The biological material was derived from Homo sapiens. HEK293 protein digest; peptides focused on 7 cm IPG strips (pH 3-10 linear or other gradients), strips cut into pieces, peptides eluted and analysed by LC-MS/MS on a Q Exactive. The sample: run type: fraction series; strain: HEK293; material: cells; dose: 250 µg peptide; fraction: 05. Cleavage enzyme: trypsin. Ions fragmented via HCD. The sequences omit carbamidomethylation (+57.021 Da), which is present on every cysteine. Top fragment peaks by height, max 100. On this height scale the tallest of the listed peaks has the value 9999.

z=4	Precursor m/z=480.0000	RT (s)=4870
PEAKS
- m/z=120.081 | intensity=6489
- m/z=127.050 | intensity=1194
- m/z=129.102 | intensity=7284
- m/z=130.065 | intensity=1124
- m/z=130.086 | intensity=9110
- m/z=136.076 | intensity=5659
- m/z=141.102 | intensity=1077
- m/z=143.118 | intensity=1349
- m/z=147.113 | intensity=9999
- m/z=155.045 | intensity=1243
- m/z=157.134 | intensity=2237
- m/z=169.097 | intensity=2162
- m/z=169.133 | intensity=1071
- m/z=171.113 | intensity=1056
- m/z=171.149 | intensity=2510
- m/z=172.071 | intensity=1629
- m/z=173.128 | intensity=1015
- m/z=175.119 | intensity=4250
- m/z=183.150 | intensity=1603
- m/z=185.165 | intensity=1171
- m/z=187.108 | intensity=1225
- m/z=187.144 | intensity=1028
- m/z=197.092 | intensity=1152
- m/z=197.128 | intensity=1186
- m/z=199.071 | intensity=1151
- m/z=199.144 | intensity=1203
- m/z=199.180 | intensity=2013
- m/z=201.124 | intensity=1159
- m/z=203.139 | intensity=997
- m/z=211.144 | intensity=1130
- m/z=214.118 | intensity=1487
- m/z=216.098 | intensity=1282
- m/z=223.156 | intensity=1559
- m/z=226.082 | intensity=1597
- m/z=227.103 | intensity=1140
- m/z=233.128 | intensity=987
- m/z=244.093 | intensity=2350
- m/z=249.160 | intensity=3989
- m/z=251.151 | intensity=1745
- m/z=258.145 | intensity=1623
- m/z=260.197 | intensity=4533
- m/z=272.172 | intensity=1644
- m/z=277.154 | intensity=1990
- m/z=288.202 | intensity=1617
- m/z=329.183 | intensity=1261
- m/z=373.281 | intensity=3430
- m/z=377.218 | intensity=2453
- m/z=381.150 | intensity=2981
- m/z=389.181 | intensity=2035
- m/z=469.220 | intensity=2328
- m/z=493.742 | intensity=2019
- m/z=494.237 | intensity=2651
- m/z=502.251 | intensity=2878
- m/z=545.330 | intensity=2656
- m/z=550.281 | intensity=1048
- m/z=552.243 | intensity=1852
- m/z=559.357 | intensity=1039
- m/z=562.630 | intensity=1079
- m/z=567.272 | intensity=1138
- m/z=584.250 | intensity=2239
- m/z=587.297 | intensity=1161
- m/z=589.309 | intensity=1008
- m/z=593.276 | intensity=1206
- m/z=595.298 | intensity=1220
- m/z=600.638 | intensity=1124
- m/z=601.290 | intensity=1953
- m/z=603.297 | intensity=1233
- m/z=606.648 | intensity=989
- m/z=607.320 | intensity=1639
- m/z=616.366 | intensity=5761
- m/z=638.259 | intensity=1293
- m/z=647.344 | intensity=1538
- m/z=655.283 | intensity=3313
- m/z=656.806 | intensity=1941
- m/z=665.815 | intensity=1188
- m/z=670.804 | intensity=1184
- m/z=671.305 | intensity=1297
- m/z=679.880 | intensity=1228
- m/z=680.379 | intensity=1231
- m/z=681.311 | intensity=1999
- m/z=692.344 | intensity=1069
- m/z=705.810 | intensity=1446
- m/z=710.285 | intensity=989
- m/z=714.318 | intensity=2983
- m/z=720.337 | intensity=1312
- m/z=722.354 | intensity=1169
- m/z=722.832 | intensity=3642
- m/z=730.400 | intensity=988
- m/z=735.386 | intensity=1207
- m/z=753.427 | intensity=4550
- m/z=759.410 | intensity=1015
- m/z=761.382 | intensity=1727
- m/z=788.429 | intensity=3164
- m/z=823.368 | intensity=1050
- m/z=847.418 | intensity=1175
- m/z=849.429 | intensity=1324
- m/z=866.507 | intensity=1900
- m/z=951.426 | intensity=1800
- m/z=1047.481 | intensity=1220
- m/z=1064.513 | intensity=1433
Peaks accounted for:
  129.10 y1-H2O
  130.09 y1-NH3
  147.11 y1
  187.14 y3 2+
  197.09 b2-NH3
  214.12 b2
  244.09 AGD internal
  260.20 y2
  373.28 y3
  377.22 y7 2+
  381.15 HAGD internal
  545.33 y5
  606.65 y16 3+
  616.37 y6
  679.88 y12 2+
  680.38 y12 2+ isotope
  730.40 y13 2+
  753.43 y7
  866.51 y8
Peptide: VNEN[Deamidated]THNLQIHAGDILK
Confidence in the match: fair
Also possible: VNENTHN[Deamidated]LQIHAGDILK (speculative); VNENTHNLQ[Deamidated]IHAGDILK (speculative)
The fragments leave the site open.
Protein match: Archaemetzincin-2 (AMZ2, Q86W34); Residues: 141-157; Species: Homo sapiens; Observed mass: 1915.971 Da